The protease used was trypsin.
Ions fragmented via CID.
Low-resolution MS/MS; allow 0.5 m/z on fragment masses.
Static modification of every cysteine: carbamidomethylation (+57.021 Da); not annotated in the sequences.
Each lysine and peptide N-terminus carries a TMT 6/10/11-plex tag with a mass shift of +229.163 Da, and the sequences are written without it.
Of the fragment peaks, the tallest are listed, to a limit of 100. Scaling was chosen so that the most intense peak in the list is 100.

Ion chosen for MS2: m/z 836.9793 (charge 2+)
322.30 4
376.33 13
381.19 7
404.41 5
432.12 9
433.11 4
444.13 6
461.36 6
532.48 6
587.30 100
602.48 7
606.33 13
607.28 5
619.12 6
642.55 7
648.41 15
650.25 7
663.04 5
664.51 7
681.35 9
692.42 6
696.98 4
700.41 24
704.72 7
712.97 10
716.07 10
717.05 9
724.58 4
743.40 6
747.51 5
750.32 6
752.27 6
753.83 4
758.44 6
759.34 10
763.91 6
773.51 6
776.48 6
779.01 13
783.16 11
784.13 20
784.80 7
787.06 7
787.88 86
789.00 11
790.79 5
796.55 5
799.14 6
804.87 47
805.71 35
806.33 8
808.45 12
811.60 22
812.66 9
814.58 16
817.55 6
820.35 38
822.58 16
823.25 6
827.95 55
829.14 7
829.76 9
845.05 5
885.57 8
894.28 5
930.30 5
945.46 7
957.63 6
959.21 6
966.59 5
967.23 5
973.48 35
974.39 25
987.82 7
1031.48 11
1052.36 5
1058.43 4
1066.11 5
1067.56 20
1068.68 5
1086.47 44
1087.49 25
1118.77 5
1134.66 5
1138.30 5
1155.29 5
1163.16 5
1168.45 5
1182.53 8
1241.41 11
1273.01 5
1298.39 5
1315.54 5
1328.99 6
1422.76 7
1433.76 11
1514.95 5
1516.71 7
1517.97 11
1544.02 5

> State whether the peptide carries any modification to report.
No, nothing to report.

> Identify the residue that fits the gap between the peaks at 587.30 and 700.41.
The separation is 113.11, consistent with leucine or isoleucine (L/I) at residue mass 113.08.

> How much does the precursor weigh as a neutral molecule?
Mass (neutral) 1671.944 Da, computed as (m/z − 1.00728) × 2.

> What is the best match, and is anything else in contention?
DSPLTTEIPNK (prob. 99%)

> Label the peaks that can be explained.
- y1, 376.33
- y3, 587.30
- y4, 700.41
- y7, 1031.48
- b2, 432.12
- b5, 743.40
- b7, 973.48
- b8, 1086.47
- a7, 945.46
- precursor-H2O^2, 827.95
- b7 M+1, 974.39
- b8 M+1, 1087.49

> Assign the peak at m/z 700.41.
m/z 700.41 is assigned as y4, that is, the last 4 residues (IPNK), charge 1+.

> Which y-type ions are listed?
y1, y3, y4 and y7.